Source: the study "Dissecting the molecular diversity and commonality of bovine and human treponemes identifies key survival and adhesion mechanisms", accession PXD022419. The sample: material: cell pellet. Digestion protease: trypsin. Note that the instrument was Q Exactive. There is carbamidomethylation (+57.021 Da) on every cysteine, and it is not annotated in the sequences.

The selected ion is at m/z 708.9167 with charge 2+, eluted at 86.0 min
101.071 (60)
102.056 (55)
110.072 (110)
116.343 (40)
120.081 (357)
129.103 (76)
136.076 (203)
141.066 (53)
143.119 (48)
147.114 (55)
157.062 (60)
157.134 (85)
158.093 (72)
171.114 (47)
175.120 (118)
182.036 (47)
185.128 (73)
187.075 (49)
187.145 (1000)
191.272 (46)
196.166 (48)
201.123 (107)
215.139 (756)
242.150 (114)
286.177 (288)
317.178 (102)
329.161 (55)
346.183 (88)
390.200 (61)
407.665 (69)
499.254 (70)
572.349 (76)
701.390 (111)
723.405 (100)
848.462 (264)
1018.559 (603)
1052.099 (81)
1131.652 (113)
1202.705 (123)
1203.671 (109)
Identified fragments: y1 (175.120); y3 (346.183); y5 (572.349); y6 (701.390); y7 (848.462); y9 (1018.559); y10 (1131.652); y11 (1202.705); b2 (215.139); b3 (286.177); y1-NH3 (158.093); y3-NH3 (329.161); a2 (187.145); int(LG-CO) (143.119); int(LA-CO) (157.134); int(LG) (171.114); int(LA) (185.128); int(ALG) (242.150); int(LFE) (390.200); Imm-E (102.056); Imm-F (120.081)
Best match: TLALGLFELINGR
Confidence in the match: 99%
Molecular formula: C65H109N17O18
Calculated mass: 1415.8136 Da
Error: +3.7 ppm
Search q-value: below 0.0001
Source protein: Maltose/maltodextrin transport system permease protein MalG (HMPREF9195_02126, A0AA87TFN9)
Precursor neutral mass: 1415.819 Da
Residues whose order the peaks leave open: T1-L2, G5-L6, N11-G12